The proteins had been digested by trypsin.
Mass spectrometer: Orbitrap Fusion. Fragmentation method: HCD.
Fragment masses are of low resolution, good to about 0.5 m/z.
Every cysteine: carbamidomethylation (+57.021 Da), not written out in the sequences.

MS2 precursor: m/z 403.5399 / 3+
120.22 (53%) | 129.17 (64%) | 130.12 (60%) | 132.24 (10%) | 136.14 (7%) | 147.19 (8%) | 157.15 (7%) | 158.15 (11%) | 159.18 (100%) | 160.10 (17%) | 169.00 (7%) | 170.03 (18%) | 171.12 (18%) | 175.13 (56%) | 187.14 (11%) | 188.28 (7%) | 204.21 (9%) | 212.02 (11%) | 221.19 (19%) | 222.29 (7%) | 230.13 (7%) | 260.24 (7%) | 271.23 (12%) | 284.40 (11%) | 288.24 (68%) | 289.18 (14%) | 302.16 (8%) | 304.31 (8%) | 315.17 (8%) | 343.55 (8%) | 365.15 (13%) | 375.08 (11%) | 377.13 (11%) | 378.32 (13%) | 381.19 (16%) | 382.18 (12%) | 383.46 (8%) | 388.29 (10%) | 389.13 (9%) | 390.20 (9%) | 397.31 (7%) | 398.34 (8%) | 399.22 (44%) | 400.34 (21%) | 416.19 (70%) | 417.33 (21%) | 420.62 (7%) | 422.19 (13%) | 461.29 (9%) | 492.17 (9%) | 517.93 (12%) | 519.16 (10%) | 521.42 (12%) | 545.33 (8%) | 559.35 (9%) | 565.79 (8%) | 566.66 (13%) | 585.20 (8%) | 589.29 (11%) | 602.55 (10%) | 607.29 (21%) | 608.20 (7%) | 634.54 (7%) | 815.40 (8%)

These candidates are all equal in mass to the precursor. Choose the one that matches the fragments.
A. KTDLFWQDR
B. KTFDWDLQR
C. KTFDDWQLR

C
b and y ions matched to peaks: 4 for A, 7 for B and 13 for C.

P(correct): 99%
Fragment assignments:
imm F	120.22
y1-18	157.15
y1-17	158.15
imm W	159.18
y1	175.13
b2	230.13
y2-17	271.23
y2	288.24
b5^2	304.31
b3	377.13
b6-18^2	388.29
b6^2	397.31
y3-17	399.22
y3	416.19
y3 iso1	417.33
b7^2	461.29
b4	492.17
b8^2	517.93
y4	602.55
b5	607.29
b5 iso1	608.20